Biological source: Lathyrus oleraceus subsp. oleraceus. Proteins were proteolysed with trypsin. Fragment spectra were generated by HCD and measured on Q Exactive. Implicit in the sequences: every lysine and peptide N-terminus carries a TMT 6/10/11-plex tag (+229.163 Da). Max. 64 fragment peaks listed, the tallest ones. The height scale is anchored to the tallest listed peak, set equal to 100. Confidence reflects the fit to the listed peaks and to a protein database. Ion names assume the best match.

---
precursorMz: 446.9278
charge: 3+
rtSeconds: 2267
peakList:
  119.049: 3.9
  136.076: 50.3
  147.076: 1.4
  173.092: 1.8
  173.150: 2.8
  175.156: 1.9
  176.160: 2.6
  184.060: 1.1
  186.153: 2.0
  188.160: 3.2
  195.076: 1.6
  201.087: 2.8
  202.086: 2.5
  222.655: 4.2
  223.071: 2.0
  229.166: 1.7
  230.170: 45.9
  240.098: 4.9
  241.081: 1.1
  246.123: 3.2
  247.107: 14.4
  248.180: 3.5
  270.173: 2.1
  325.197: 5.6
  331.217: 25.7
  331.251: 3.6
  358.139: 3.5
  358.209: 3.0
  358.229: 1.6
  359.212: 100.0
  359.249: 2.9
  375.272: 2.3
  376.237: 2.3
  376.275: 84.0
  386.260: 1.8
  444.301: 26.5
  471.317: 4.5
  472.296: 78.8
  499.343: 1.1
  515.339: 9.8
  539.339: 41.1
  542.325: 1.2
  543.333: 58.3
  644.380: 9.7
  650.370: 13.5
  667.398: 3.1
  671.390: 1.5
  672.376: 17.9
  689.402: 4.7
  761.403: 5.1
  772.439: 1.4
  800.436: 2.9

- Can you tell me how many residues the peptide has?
  Residues: 7.

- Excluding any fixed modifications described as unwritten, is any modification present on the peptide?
  No, none to report.

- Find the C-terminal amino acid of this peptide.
  That is lysine (K).

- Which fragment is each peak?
  * 376.275 = y1
* 539.339 = y2
* 270.173 = y2(2+)
* 667.398 = y3
* 359.212 = b1
* 472.296 = b2
* 543.333 = b3
* 672.376 = b4
* 800.436 = b5
* 359.249 = y1-NH3
* 650.370 = y3-NH3
* 331.217 = a1
* 444.301 = a2
* 515.339 = a3
* 644.380 = a4
* 772.439 = a5
* 173.092 = AE-CO internal
* 201.087 = AE internal
* 136.076 = Imm-Y
* 230.170 = tag ion

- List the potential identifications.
    EIAEQYK	0.99

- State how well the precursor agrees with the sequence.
  Error +1.4 ppm vs. calculated m/z 446.9272.

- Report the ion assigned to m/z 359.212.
  Ion: b1. m/z: 359.212. Corresponds to the first residue (E), charge 1+.

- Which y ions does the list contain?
  y1, y2 and y3.